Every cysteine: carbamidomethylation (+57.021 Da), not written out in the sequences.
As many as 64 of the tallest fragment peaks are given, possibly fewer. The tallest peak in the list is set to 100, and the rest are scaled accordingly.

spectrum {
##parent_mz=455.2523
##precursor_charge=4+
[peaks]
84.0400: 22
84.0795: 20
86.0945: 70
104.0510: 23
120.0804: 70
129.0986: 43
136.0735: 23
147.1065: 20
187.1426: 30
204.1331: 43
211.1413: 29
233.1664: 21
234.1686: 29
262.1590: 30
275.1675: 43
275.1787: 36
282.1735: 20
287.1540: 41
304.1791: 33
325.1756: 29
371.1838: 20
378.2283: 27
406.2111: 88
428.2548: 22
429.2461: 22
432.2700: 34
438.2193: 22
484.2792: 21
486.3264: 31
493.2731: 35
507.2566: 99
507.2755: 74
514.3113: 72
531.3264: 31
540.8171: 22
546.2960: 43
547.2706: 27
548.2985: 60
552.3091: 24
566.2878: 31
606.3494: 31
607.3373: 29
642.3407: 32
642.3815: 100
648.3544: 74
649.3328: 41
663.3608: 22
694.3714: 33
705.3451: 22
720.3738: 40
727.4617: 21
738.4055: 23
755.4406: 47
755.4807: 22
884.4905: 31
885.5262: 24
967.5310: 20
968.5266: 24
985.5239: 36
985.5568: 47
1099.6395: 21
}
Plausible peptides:
1. FRPLQLETINVTMAGK, 99%
PTMs: none | Precursor error: -3.8 ppm | Backbone bonds with an ion: 11 of 15 | Stretches of unproven order: F1-R2, P3-L4, N10-V11, G15-K16
Peak assignments: 84.08 -> imm K-NH3; 86.09 -> imm L/I; 104.05 -> imm M; 120.08 -> imm F; 204.13 -> y2; 211.14 -> internal-PL; 275.17 -> y3; 287.15 -> b2-NH3; 304.18 -> b2; 378.23 -> b6++; 406.21 -> y4; 484.28 -> b8-H2O++; 493.27 -> b8++; 507.26 -> y5; 514.31 -> b4; 540.82 -> b9-H2O++; 642.38 -> b5; 720.37 -> y7; 727.46 -> a6; 755.44 -> b6; 884.49 -> b7; 967.53 -> b8-H2O; 968.53 -> b8-NH3; 985.56 -> b8

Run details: Sample source (organism): Homo sapiens. The sample: material: induced pluripotent stem cells; strain: 32R1-P32. Protein digestion was performed with trypsin. Run on TripleTOF 5600.